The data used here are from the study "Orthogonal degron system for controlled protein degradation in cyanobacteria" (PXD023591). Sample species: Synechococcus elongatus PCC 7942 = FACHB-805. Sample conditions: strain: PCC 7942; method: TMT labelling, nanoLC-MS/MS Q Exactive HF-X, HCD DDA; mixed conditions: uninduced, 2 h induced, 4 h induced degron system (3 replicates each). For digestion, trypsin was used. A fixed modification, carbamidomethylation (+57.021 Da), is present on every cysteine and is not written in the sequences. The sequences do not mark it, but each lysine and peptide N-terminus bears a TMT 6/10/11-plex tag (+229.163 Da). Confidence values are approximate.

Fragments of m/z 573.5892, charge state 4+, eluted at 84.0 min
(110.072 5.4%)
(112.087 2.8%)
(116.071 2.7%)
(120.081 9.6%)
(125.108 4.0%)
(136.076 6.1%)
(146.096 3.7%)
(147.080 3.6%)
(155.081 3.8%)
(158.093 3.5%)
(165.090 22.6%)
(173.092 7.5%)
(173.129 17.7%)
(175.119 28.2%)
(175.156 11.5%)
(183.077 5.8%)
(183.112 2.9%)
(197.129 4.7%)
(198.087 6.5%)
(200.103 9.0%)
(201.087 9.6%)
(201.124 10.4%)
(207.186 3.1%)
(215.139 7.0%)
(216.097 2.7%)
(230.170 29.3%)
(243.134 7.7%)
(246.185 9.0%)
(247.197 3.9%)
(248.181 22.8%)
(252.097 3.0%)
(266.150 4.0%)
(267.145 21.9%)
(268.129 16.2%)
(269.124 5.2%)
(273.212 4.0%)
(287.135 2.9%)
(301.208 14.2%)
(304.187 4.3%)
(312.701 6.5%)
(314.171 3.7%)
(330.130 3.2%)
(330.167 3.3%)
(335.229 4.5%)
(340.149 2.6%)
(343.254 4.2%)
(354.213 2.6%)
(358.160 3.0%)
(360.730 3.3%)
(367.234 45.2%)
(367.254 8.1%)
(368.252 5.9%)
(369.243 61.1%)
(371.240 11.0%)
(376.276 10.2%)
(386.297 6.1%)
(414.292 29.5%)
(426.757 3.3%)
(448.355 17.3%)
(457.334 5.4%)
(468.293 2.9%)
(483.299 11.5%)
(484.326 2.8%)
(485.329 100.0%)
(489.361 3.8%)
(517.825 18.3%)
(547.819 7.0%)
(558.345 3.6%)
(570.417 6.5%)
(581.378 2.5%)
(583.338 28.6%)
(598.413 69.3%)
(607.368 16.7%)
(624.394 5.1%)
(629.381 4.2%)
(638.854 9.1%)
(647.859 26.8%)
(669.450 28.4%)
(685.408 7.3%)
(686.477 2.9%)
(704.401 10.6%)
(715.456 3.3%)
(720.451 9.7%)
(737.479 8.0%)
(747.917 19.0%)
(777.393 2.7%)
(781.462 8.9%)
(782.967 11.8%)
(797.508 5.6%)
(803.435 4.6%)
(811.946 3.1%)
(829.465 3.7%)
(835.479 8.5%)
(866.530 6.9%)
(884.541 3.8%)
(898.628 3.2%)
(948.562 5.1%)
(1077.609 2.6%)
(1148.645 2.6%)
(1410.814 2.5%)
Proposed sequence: AIAIAQSLEAELDLPRPVR 99%
Modifications: only the fixed ones | Elemental formula: C99[13C]4H176N27[15N]O30 | Calculated mass: 2290.3212 Da | Error: +2.8 ppm | Cleavages seen: 16 of 18 | Protein match: Ferredoxin--nitrite reductase (nirA, P39661) | Location: 413-431 | Neutral mass: 2290.328 Da | Order not fixed by the main ion series: P15-R16, P17-V18
Matched peaks: 485.329 b3; 598.413 b4; 369.243 y6++; 414.292 b2; 230.170 cleaved tag; 583.338 y10++; 669.450 b5; 175.119 y1; 647.859 y11++; 747.917 y13++; 173.129 int(SL-CO); 607.368 y5-NH3; 301.208 b1; 483.299 y8++; 371.240 y3; 704.401 y12++; 201.124 int(SL); 720.451 y6-NH3; 201.087 int(EA); 638.854 y11-H2O++; 200.103 int(AQ); 835.479 y7-NH3; 737.479 y6; 243.134 int(LE); 173.092 int(EA-CO); 547.819 y9++; 215.139 int(LE-CO); 866.530 b7-H2O; 312.701 y5++; 570.417 a4; 198.087 int(QS-H2O); 386.297 a2; 183.077 int(EA-H2O); 797.508 b6; 457.334 a3; 269.124 int(AQS-H2O); 948.562 y8-NH3; 624.394 y5; 197.129 int(PV); 803.435 y14-NH3++; 304.187 y5-NH3++; 273.212 a1; 884.541 b7; 314.171 int(LEA); 158.093 y1-NH3; 426.757 y7++; 330.167 int(SLE); 360.730 y6-NH3++; 330.130 int(EAE); 811.946 y14++; 358.160 int(ELD); 287.135 int(AQS); 183.112 int(SL-H2O); 112.087 imm R-NH3; 216.097 int(QS); 1077.609 y9-NH3; 1148.645 y10-NH3; 354.213 y3-NH3; 340.149 int(ELD-H2O)